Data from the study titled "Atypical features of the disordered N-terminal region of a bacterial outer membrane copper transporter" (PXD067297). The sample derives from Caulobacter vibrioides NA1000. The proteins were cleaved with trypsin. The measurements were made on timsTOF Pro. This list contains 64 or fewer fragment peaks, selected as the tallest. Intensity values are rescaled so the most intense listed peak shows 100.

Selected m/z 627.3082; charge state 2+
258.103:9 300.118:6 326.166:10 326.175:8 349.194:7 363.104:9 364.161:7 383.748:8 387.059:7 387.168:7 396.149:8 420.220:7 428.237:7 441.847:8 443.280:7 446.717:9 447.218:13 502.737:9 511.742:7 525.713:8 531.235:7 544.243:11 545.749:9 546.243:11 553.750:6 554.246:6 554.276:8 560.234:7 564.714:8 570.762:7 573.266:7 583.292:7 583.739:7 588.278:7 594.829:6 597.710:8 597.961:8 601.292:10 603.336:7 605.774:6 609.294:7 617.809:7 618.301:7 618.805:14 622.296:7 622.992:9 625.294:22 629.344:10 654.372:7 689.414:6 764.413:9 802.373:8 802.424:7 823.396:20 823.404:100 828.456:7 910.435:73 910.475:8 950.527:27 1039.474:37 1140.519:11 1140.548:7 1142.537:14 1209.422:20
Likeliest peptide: LTESPTFEAMK
ID confidence: firm
Mods: none | Precursor mass error: +0.7 ppm | Bonds covered: 6 of 10 | Protein: Major facilitator superfamily transporter (CCNA_00025, A0A0H3C3L7) | Observed mass: 1252.602 Da | Order taken from the database: P5-T6, F7-E8, A9-K11
Fragment matches: 326.18 = b(3)-H2O | 349.19 = y(3) | 446.72 = y(8)-H2O++ | 570.76 = y(10)++ | 618.30 = p-H2O++ | 618.81 = p-NH3++ | 625.29 = y(5) | 823.40 = y(7) | 910.44 = y(8) | 1039.47 = y(9) | 1140.52 = y(10)